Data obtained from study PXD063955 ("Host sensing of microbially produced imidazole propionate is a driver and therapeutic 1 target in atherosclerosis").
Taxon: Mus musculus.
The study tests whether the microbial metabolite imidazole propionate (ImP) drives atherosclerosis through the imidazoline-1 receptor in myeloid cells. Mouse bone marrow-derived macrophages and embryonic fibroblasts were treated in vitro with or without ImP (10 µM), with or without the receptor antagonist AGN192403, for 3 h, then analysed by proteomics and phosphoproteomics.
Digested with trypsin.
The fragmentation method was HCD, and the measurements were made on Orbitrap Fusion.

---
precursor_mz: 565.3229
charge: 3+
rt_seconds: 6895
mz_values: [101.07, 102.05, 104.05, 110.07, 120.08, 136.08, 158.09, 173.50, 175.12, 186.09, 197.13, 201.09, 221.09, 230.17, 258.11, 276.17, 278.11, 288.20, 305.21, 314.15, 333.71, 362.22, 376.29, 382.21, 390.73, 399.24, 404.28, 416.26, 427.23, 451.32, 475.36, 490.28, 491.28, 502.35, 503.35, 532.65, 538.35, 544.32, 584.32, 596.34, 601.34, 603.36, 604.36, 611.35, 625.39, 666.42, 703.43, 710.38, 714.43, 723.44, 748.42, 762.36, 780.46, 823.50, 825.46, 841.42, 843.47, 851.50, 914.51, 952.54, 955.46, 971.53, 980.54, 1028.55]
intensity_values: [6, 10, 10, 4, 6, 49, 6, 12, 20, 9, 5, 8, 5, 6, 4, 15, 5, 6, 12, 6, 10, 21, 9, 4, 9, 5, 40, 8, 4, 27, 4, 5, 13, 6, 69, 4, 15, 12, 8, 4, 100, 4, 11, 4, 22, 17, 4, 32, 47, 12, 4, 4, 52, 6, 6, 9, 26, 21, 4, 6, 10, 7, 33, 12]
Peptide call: [+304.2071]-VVYGGAEIGQQIR, probability 0.99
Modified residues: a TMTpro tag on the N-terminus
Monoisotopic mass: 1692.9484 Da
Mass error: -0.9 ppm
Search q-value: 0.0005
Protein match: ATP-dependent RNA helicase DDX3X (Ddx3x, Q62167)
Residues: 299-311
Protein's organism: Mus musculus
Peptide ends: one end was not made by the enzyme
Order not shown by the fragments: none
Identified fragments: 101.07 -> imm. Q; 102.05 -> imm. E; 136.08 -> imm. Y; 158.09 -> y1-NH3; 175.12 -> y1; 186.09 -> GQ internal; 201.09 -> AE internal; 221.09 -> YG internal; 258.11 -> GAE internal; 278.11 -> YGG internal; 288.20 -> y2; 305.21 -> cleaved tag; 314.15 -> GQQ internal; 376.29 -> a1; 399.24 -> y3-NH3; 404.28 -> b1; 416.26 -> y3; 427.23 -> IGQQ internal; 475.36 -> a2; 503.35 -> b2; 544.32 -> y4; 584.32 -> y5-NH3; 601.34 -> y5; 666.42 -> b3; 714.43 -> y6; 723.44 -> b4; 780.46 -> b5; 823.50 -> a6; 825.46 -> y7-H2O; 843.47 -> y7; 851.50 -> b6; 914.51 -> y8; 952.54 -> a7; 971.53 -> y9; 980.54 -> b7; 1028.55 -> y10